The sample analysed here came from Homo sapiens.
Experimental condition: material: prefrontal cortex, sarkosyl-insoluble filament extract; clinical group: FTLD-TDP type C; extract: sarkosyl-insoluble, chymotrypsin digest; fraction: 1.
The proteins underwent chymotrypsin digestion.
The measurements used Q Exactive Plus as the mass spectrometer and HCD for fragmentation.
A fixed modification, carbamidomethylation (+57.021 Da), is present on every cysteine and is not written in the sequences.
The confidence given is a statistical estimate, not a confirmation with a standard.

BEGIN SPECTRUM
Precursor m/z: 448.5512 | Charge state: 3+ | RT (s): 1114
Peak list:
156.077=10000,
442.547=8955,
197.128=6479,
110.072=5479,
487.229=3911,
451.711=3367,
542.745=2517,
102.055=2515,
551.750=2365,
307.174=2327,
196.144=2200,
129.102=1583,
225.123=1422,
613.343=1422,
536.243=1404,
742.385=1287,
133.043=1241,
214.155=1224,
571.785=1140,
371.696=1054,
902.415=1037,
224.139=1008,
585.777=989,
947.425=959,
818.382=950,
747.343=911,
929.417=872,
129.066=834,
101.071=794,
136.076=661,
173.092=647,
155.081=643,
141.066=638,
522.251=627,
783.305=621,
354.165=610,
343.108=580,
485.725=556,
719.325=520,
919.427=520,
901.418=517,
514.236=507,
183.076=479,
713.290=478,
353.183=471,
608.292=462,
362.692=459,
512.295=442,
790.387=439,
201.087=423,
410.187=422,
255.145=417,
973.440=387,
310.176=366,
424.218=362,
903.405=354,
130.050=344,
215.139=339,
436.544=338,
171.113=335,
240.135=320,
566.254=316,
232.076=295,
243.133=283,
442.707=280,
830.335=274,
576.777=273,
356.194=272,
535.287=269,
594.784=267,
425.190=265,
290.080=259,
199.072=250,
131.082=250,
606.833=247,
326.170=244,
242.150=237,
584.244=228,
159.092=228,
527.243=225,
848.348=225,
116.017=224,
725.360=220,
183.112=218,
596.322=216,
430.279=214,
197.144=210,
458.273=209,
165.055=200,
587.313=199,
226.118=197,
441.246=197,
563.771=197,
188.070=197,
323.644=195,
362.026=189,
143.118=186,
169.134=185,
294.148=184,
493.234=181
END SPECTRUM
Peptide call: QLEACETRTVH (prob. 99%)
Matched intensity: 67%
Backbone bonds with an ion: 10 of 10
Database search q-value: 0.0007
Measured neutral mass: 1342.632 Da
Peptide ends: one end was not made by the enzyme
Interpreted peaks: 156.077 = y(1) | 255.145 = y(2) | 356.194 = y(3) | 512.295 = y(4) | 613.343 = y(5) | 307.174 = y(5)^2+ | 742.385 = y(6) | 371.696 = y(6)^2+ | 902.415 = y(7) | 451.711 = y(7)^2+ | 487.229 = y(8)^2+ | 551.750 = y(9)^2+ | 608.292 = y(10)^2+ | 242.150 = b(2) | 594.784 = b(10)^2+ | 725.360 = y(6)-NH3 | 362.692 = y(6)-H2O^2+ | 442.707 = y(7)-H2O^2+ | 542.745 = y(9)-H2O^2+ | 224.139 = b(2)-H2O | 225.123 = b(2)-NH3 | 353.183 = b(3)-H2O | 354.165 = b(3)-NH3 | 424.218 = b(4)-H2O | 584.244 = b(5)-H2O | 713.290 = b(6)-H2O | 485.725 = b(8)-H2O^2+ | 536.243 = b(9)-H2O^2+ | 585.777 = b(10)-H2O^2+ | 101.071 = a(1) | 214.155 = a(2) | 442.547 = precursor-H2O^3+ | 173.092 = int(EA-CO) | 183.076 = int(EA-H2O) | 201.087 = int(EA) | 215.139 = int(LE-CO) | 232.076 = int(AC) | 243.133 = int(LE) | 290.080 = int(CE) | 458.273 = int(TRTV) | 102.055 = immonium E | 110.072 = immonium H | 133.043 = immonium C(cam)